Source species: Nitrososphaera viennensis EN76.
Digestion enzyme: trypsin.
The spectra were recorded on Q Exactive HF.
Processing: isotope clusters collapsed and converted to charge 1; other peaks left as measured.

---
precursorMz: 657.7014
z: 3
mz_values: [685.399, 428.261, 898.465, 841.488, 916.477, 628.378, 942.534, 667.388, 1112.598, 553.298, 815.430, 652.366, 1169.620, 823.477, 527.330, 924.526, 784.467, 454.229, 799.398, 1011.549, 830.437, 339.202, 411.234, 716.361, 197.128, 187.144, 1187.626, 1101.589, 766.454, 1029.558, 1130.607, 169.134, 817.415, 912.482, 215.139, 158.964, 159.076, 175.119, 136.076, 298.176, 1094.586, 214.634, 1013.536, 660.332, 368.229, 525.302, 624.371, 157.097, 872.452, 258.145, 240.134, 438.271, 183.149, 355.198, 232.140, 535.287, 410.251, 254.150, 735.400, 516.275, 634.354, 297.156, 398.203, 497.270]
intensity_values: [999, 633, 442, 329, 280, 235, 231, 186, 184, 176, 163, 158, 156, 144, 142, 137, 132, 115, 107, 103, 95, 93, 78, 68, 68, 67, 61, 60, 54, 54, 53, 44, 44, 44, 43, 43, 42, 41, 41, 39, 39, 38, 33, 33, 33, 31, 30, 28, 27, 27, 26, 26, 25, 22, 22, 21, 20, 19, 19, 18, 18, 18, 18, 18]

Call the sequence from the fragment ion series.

The precursor's neutral mass is 1970.082 Da, given m/z 657.7014 and charge 3+.

y ladder (C-terminus first), start = water + proton (19.018):
y1 175.119: +156.101 = R
y2 232.140: +57.021 = G
y4 428.261: +196.121 = possibly P + V
y5 527.330: +99.069 = V
y6 628.378: +101.048 = T
y7 685.399: +57.021 = G
y8 784.467: +99.068 = V
y9 841.488: +57.021 = G
y10 942.534: +101.046 = T
From the last y ion to the whole peptide (MH+): 1028.56 = an unassigned stretch

Stepping through the b ions from the N-terminus, beginning from a proton (1.007):
b2 197.128: +196.121 = possibly P + V
b4 438.271: +241.143 = possibly L/I + Q
b5 553.298: +115.027 = D
b6 652.366: +99.068 = V
b7 815.430: +163.064 = Y
b8 916.477: +101.047 = T
b9 1029.558: +113.081 = L/I
b10 1130.607: +101.049 = T
b11 1187.626: +57.019 = G

That gives <196.121><241.143>DVYTLTGVGTV<196.121>GR; these steps do not settle the rest. L stands for leucine or isoleucine, which have the same mass.

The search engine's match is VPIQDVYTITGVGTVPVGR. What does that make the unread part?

- VP: calculated 196.121, observed 196.121
- IQ: calculated 241.143, observed 241.143
- PV: calculated 196.121, observed 196.121
Calculated mass 1970.084 Da; observed 1970.082 Da.

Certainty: 98%
Peak annotations: 175.12 y1; 232.14 y2; 428.26 y4; 214.63 y4++; 527.33 y5; 628.38 y6; 685.40 y7; 784.47 y8; 841.49 y9; 942.53 y10; 197.13 b2; 438.27 b4; 553.30 b5; 652.37 b6; 815.43 b7; 916.48 b8; 1029.56 b9; 1130.61 b10; 1187.63 b11; 410.25 y4-H2O; 411.23 y4-NH3; 667.39 y7-H2O; 766.45 y8-H2O; 823.48 y9-H2O; 924.53 y10-H2O; 535.29 b5-H2O; 634.35 b6-H2O; 898.47 b8-H2O; 1011.55 b9-H2O; 1112.60 b10-H2O; 1169.62 b11-H2O; 169.13 a2; 525.30 a5; 624.37 a6; 157.10 GV internal; 159.08 TG internal; 187.14 TI-CO internal; 215.14 TI internal; 240.13 TGV-H2O internal; 254.15 PVG internal; 258.15 TGV internal; 298.18 TVP internal; 339.20 PIQ internal; 355.20 GTVP internal; 454.23 PIQD internal; 716.36 PIQDVY internal; 136.08 imm(Y)